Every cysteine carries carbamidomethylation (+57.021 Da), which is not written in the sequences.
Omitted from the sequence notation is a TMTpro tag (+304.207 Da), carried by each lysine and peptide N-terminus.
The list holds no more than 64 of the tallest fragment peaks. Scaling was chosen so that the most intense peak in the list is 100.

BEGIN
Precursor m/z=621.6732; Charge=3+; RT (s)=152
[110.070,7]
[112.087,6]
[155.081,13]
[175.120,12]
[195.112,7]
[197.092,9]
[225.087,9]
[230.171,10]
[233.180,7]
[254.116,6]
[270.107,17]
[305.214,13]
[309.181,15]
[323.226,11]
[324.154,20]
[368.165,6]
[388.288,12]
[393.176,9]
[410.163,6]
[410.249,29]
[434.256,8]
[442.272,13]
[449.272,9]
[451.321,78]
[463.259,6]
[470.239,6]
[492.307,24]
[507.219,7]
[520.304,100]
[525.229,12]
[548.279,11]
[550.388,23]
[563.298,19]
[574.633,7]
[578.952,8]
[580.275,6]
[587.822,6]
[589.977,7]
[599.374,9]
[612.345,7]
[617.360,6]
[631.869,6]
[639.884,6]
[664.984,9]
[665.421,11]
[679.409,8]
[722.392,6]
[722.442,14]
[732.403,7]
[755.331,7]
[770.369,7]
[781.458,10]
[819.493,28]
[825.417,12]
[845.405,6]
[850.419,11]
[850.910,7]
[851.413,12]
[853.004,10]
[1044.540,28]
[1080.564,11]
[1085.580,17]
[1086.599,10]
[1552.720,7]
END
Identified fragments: 451.321 y1 +K; 550.388 y2 +V; 665.421 y3 +D; 722.442 y4 +G; 819.493 y5 +P; 410.249 y5²⁺; 449.272 b2 +SG; 520.304 b3 +A; 617.360 b4 +P; 1044.540 b8; 492.307 a3; 155.081 int(PG); 195.112 int(PP); 270.107 int(PGD); 324.154 int(PPE); 525.229 int(PPESN); 305.214 whole tag
Likeliest peptide: SGAPPESNPGDVK - secure
PTMs: only the fixed ones
Explained intensity: 51%
Bonds covered: 8 of 12
Source protein: Neurofascin (NFASC, O94856)
Location: 723-735
Protein's organism: Homo sapiens
Measured neutral mass: 1861.998 Da
Residues whose order the peaks leave open: S1-G2, P5-N8

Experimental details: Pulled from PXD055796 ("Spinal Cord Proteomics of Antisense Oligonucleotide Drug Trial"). The sample was sourced from Homo sapiens. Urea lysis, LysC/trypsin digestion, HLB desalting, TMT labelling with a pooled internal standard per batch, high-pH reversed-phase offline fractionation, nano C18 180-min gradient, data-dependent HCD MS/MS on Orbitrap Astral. Sample conditions: run type: fraction series; material: spinal cord tissue; extract: high-pH reversed-phase peptide fraction; fraction: 56. For digestion, trypsin was used. Fragmentation: HCD; instrument: Orbitrap Astral.